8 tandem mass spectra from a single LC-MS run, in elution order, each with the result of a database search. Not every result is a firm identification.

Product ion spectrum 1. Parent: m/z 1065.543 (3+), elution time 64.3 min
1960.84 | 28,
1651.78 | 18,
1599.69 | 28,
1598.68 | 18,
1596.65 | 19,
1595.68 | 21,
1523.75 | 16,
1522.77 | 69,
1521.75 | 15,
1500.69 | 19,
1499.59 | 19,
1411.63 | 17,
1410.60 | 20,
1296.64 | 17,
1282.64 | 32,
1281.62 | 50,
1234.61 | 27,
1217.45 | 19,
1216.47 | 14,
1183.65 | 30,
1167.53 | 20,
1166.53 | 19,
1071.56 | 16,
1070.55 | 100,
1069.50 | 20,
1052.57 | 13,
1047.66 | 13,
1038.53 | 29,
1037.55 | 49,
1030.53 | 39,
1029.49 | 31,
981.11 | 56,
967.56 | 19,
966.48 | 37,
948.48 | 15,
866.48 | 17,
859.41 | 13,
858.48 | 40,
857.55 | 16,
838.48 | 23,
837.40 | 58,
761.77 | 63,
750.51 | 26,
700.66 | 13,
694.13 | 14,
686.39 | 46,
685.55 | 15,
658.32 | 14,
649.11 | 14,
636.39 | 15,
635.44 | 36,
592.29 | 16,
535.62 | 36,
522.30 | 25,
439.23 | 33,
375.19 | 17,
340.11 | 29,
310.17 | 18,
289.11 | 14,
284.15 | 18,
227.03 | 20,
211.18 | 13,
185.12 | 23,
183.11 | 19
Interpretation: YASIC[Carbamidomethyl]QQNGIVPIVEPEILPDGDHDLK[Label:13C(6)15N(2)]R[Label:13C(6)15N(4)] (confidence 90%)
Calculated mass: 3193.6197 Da
Fragment ions:
1070.55  y(9)
1522.77  y(13)
761.77  y(13)++
837.40  b(15)++
981.11  y(17)++
686.39  y(5)
858.48  y(7)
1030.53  y(18)++
1183.65  y(10)
1234.61  b(11)
185.12  y(1)
1166.53  y(10)-NH3
1651.78  y(14)
1296.64  y(11)
1071.56  y(9) iso1
1523.75  y(13) iso1
592.29  y(10)++
948.48  b(8)-NH3
649.11  y(11)++
859.41  y(7) iso1
1052.57  y(9)-H2O

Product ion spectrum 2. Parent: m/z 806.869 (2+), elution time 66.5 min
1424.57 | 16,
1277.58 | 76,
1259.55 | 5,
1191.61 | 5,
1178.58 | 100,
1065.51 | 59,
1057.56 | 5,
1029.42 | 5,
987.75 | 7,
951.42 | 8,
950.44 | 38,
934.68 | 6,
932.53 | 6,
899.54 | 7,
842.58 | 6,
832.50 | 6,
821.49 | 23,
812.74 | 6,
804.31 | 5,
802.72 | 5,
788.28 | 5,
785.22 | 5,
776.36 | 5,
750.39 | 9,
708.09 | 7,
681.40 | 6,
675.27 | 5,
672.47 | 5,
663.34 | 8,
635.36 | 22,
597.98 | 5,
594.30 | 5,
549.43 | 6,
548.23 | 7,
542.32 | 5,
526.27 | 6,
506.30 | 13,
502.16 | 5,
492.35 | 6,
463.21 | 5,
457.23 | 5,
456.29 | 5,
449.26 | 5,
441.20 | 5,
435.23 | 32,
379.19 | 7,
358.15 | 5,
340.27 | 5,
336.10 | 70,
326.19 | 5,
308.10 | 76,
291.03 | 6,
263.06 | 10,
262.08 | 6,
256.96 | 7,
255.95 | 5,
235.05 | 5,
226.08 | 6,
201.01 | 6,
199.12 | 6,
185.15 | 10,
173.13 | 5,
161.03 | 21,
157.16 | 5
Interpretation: [Carbamidomethyl]-MFVLDEADEMLSR (confidence 80%) or M[Carbamidomethyl]FVLDEADEMLSR (confidence 10%)
Localization is not certain.
Fragment ions for the leading candidate:
1178.58  y(10)
1277.58  y(11)
308.10  a(2)
336.10  b(2)
1065.51  y(9)
950.44  y(8)
435.23  b(3)
821.49  y(7)
635.36  y(5)
161.03  a(1)
1424.57  y(12)
506.30  y(4)
750.39  y(6)
663.34  b(5)
951.42  y(8) iso1
548.23  b(4)
932.53  y(8)-H2O
262.08  y(2)
157.16  y(1)-H2O
1259.55  y(11)-H2O
358.15  y(3)-NH3
804.31  y(7)-NH3

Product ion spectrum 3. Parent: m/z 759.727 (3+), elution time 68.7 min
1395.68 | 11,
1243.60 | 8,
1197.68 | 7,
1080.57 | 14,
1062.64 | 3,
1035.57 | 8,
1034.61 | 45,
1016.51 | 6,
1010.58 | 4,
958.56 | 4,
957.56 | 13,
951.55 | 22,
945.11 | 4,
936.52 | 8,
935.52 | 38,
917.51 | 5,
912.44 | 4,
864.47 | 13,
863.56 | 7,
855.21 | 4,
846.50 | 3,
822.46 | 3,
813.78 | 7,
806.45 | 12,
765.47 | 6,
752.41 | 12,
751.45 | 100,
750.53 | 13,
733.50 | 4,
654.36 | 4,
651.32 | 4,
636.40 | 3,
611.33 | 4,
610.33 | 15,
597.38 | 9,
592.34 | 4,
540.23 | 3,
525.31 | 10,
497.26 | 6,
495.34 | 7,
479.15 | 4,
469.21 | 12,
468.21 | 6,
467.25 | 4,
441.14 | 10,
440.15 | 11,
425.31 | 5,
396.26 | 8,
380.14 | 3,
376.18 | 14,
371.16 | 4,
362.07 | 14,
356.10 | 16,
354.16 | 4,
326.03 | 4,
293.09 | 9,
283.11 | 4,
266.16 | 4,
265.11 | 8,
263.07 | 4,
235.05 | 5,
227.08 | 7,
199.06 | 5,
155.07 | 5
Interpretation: LGPGGLDPVEVYESLPEELQK[Label:13C(6)15N(2)] (confidence 99%)
Calculated mass: 2276.1667 Da
Organism: Homo sapiens
Fragment ions:
751.45  y(6)
1034.61  b(11)
935.52  b(10)
951.55  y(8)
610.33  b(7)
376.18  y(6)++
1080.57  y(9)
864.47  y(7)
752.41  y(6) iso1
806.45  b(9)
1395.68  b(14)-H2O
525.31  y(4)
396.26  y(3)
936.52  b(10) iso1
1035.57  b(11) iso1
265.11  y(2)-H2O
1243.60  y(10)
1197.68  b(12)
495.34  b(6)
1016.51  b(11)-H2O
468.21  b(10)++
917.51  b(10)-H2O
155.07  y(1)
283.11  y(2)
654.36  y(5)
611.33  b(7) iso1
733.50  y(6)-H2O
592.34  b(7)-H2O
846.50  y(7)-H2O
636.40  y(5)-H2O

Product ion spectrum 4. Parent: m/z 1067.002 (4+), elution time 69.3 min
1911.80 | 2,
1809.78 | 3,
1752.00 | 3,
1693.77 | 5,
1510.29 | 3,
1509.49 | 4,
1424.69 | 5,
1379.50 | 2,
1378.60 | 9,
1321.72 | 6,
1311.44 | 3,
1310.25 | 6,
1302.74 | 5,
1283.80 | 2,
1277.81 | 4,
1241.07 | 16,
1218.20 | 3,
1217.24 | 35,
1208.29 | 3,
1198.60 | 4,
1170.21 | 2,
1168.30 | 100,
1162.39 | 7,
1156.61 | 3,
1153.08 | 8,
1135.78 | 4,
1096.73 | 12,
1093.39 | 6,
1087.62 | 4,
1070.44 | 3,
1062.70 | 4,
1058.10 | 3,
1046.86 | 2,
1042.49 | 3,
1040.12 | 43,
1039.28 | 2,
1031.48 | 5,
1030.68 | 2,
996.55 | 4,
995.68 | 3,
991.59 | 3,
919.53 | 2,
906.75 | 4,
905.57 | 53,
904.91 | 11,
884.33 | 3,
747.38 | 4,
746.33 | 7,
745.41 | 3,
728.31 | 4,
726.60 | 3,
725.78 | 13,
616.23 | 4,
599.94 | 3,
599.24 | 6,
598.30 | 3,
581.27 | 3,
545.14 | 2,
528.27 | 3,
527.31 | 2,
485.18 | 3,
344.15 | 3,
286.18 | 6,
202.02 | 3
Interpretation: SNTGGQAFPQC[Carbamidomethyl]VFDHWQILPGDPFDNSSR[Label:13C(6)15N(4)]PSQVVAETR[Label:13C(6)15N(4)] (confidence 99%)
Calculated mass: 4263.9935 Da
Organism: Homo sapiens
Fragment ions:
1168.30  y(30)+++
905.57  y(16)++
1040.12  y(19)++ or y(27)+++
1217.24  y(22)++
1241.07  y(32)+++
725.78  y(13)++ or y(20)-H2O+++
1096.73  y(20)++
1378.60  y(24)++
1153.08  y(21)++
746.33  b(8)-NH3
1310.25  y(23)++
599.24  b(7)-NH3
747.38  b(8)-NH3 iso1
1062.70  precursor-H2O++++
996.55  y(9)
616.23  b(7)
1509.49  b(14)
528.27  b(6)-NH3
1752.00  y(30)++
202.02  b(2)
991.59  y(18)++
598.30  b(7)-H2O
745.41  b(8)-H2O
1809.78  y(16)
527.31  b(6)-H2O
545.14  b(6)
1283.80  y(33)+++

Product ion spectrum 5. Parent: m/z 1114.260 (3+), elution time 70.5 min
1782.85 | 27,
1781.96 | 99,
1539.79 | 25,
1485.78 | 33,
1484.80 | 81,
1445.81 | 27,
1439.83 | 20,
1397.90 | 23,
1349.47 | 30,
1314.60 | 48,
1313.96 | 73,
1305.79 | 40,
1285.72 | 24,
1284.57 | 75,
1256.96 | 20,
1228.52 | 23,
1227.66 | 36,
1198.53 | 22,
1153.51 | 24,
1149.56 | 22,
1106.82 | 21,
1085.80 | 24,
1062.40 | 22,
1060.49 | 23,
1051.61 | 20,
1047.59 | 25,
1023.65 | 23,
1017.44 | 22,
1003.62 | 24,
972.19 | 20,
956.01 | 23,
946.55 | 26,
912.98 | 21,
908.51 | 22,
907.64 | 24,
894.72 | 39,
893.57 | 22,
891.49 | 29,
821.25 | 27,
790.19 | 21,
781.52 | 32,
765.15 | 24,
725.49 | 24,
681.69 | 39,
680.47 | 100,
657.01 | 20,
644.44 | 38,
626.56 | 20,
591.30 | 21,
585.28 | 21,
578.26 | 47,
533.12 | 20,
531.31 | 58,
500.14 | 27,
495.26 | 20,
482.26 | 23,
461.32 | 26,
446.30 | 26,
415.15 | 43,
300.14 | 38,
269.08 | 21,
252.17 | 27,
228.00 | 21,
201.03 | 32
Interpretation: SIVDYK[Label:13C(6)15N(2)]PNLDLLEQQHQLIQEALIFDNK[Label:13C(6)15N(2)] (confidence 90%)
Calculated mass: 3339.7686 Da
Organism: Homo sapiens
Fragment ions:
1313.96  y(22)++
531.31  y(4)
578.26  b(5)
415.15  b(4)
300.14  b(3)
644.44  y(5)
201.03  b(2)
1349.47  b(23)++
252.17  y(2)-NH3
1047.59  y(26)+++
1153.51  b(10)
1198.53  y(10)
269.08  y(2)
1439.83  y(12)

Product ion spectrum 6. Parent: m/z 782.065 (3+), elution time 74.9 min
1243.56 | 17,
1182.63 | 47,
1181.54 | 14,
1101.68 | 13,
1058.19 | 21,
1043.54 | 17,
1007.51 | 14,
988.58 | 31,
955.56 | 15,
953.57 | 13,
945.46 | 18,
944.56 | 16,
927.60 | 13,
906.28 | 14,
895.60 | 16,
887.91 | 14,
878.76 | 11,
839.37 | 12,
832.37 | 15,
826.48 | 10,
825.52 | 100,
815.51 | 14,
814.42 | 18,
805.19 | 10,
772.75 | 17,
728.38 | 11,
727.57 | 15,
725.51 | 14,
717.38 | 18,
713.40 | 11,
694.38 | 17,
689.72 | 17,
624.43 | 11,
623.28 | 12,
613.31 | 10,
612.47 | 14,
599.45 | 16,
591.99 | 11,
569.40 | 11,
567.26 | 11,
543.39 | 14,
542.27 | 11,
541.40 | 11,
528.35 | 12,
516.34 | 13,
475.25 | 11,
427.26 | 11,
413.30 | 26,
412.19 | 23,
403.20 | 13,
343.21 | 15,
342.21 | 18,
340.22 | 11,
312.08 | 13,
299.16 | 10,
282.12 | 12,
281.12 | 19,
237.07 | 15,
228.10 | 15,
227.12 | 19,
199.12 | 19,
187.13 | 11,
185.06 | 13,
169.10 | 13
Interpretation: [Carbamidomethyl]-DGTVLC[Carbamidomethyl]ELINALYPEGQAPVK (confidence 55%) or D[Carbamidomethyl]GTVLC[Carbamidomethyl]ELINALYPEGQAPVK (confidence 10%)
Localization is not certain.
Fragment ions for the leading candidate:
825.52  y(8)
988.58  y(9)
412.19  b(4)-H2O
1058.19  y(19)++
814.42  b(7)-H2O
945.46  b(8)
1243.56  b(11)
599.45  y(6)
832.37  b(7)
1007.51  y(18)++
543.39  b(5)
1101.68  y(10)
542.27  y(5)
826.48  y(8) iso1

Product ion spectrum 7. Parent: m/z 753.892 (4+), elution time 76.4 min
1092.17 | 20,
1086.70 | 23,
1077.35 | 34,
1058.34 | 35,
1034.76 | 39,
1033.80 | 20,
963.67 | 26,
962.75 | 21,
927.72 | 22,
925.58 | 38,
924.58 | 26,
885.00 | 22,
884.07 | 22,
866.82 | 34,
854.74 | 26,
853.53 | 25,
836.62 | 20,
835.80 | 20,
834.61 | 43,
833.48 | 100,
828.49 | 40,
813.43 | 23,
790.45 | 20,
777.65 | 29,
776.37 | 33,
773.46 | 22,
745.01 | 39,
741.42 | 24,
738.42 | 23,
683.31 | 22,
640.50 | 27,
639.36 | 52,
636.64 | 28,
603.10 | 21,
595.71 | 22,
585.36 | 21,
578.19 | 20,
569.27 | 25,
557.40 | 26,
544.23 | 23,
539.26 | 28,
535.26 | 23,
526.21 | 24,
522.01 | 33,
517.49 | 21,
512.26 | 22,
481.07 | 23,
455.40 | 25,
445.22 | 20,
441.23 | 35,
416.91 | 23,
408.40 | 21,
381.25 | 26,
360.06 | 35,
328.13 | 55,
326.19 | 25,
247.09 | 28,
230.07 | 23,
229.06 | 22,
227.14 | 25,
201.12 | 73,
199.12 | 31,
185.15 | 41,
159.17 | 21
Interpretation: DLVILLYETALLSSGFSLEDPQTHANR[Label:13C(6)15N(4)] (confidence 90%)
Calculated mass: 3011.5479 Da
Organism: Homo sapiens
Fragment ions:
833.48  y(7)
201.12  a(2)
328.13  b(3)
639.36  y(11)++ or a(6)
834.61  y(7) iso1
185.15  y(1)
828.49  y(15)++
441.23  b(4)
1077.35  y(9)
539.26  y(9)++
741.42  y(13)++
229.06  b(2)
1092.17  y(20)++

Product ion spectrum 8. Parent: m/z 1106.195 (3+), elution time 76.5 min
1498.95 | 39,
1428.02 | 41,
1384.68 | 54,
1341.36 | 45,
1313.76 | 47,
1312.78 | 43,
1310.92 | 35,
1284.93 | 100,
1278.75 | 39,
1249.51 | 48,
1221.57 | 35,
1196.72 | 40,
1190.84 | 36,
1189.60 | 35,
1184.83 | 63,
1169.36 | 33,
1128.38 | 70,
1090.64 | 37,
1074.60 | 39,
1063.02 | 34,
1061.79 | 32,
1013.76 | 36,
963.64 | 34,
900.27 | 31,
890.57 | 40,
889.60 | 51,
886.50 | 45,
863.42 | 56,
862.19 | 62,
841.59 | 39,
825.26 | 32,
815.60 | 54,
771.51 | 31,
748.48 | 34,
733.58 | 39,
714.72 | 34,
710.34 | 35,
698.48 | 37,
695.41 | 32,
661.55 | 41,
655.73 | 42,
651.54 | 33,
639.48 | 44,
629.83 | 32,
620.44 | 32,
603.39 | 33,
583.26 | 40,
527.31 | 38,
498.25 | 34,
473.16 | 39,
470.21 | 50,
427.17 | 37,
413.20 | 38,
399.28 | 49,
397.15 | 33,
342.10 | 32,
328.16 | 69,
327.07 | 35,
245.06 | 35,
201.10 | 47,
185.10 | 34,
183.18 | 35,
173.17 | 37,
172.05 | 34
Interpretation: VDIVAINDPFIDLNYMVYMFQYDSTHGK[Label:13C(6)15N(2)] (confidence 90%)
Calculated mass: 3315.5712 Da
Organism: Homo sapiens
Fragment ions:
328.16  b(3)
815.60  y(7)
1384.68  y(11)
889.60  y(14)++
1312.78  b(12)
1090.64  y(9)
427.17  b(4)
1190.84  y(19)++
1221.57  y(10)
498.25  b(5)

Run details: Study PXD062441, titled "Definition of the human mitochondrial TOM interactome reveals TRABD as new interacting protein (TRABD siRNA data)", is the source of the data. Taxon: Homo sapiens. Recorded for this sample: strain: HEK293 Flp-In T-REx; material: whole cell lysate; medium: SILAC DMEM high glucose with 10% dialyzed FBS; time: 72 h after siRNA transfection; silac mix: TRABD siRNA versus non-targeting siRNA. Digestion of the proteins employed trypsin. Data were collected with HCD fragmentation on Orbitrap Ascend. Low-resolution MS/MS; allow 0.5 m/z on fragment masses.